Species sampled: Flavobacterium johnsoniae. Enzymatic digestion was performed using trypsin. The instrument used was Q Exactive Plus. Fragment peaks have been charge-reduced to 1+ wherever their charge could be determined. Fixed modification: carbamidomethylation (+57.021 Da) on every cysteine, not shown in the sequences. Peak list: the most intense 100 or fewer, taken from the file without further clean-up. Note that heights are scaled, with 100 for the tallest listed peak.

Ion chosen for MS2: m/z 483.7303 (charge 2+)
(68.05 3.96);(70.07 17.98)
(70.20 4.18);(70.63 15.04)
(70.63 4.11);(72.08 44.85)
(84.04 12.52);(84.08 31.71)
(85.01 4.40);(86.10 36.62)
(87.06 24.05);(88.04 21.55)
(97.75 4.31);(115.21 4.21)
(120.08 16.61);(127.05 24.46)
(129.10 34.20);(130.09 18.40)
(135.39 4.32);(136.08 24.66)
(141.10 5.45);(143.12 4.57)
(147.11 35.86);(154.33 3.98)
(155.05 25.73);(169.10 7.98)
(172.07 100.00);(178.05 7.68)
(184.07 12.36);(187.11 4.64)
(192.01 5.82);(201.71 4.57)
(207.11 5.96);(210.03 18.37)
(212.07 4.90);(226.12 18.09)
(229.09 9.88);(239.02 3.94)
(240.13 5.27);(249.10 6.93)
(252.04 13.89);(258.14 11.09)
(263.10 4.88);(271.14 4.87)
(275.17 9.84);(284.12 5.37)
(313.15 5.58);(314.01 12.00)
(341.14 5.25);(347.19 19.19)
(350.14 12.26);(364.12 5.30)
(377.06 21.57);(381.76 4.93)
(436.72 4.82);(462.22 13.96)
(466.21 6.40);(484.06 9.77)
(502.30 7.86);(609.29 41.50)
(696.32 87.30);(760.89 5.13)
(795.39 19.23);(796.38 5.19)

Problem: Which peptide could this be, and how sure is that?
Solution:
- GNVSFDAEK, probability 99%

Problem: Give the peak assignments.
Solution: 172.07 -> b2, 696.32 -> y6, 72.08 -> V immonium, 609.29 -> y5, 147.11 -> y1, 129.10 -> y1-18, 84.08 -> K-17 immonium, 155.05 -> b2-17, 87.06 -> N immonium, 88.04 -> D immonium, 795.39 -> y7, 347.19 -> y3, 130.09 -> y1-17, 120.08 -> F immonium, 462.22 -> y4, 84.04 -> E-18 immonium, 350.14 -> int SFD, 258.14 -> y2-18, 169.10 -> int VS-18, 341.14 -> b4-17, 263.10 -> int FD, 271.14 -> b3, 187.11 -> int VS

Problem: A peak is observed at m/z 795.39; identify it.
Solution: What appears at m/z 795.39 is y7, namely the last 7 residues (VSFDAEK), charge 1+.